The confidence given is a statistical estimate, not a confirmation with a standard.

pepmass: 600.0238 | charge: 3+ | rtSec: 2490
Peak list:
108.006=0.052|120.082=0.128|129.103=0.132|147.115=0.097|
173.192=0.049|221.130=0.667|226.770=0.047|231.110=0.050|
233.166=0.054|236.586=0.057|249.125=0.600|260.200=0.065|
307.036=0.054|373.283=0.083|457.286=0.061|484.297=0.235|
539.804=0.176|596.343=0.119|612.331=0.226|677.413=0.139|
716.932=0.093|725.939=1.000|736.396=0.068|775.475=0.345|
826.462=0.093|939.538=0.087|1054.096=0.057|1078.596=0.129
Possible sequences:
1. TFVPPLRDLTLGDLLK (0.90)
Modifications: none
Precursor mass error: +5.3 ppm
Intensity explained: 72%
Bond coverage: 6 of 15
Protein: AMP-binding protein (C3Y92_09035, A0A4P6HJQ8)
Residues the ladder does not order: T1-F2, P5-D13
Peak identities:
ion	m/z
imm F	120.082
y1-H2O	129.103
y1	147.115
a2	221.130
b2	249.125
y2	260.200
y3	373.283
y13+++	484.297
y12++	677.413
y13-H2O++	716.932
y13++	725.939
y14++	775.475

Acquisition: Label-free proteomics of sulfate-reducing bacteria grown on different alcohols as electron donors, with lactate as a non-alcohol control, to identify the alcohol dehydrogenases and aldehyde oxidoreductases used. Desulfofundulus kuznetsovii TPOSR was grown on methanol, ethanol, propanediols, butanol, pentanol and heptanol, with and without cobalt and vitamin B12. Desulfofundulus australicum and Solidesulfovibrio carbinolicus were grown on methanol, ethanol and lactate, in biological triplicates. The digest was prepared with trypsin. Tandem mass spectra were obtained on Orbitrap Exploris 480 by means of HCD fragmentation.